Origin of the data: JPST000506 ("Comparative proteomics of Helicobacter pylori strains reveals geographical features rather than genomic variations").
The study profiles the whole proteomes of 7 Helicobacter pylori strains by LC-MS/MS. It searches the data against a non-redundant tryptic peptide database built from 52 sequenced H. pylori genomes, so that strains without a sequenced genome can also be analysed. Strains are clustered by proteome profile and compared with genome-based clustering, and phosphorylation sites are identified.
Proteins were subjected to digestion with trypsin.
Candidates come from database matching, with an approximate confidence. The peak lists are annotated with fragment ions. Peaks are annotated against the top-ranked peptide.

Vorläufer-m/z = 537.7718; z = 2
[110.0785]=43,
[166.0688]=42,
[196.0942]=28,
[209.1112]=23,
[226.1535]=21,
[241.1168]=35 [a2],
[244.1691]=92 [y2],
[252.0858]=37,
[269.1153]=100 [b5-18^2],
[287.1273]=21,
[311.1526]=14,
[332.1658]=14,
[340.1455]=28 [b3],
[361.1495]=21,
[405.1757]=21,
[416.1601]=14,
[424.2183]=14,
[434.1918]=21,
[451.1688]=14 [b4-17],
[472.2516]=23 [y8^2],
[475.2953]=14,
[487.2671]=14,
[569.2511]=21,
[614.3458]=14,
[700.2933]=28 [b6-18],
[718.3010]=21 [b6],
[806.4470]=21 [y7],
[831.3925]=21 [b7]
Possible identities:
1) MHAQSYLPK (99%)
Modified residues: none
Calculated mass: 1073.5328 Da
Precursor error: -3.5 ppm
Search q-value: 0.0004
Organism: Helicobacter pylori
Measured neutral mass: 1073.529 Da
Order not shown by the fragments: Q4-Y6, P8-K9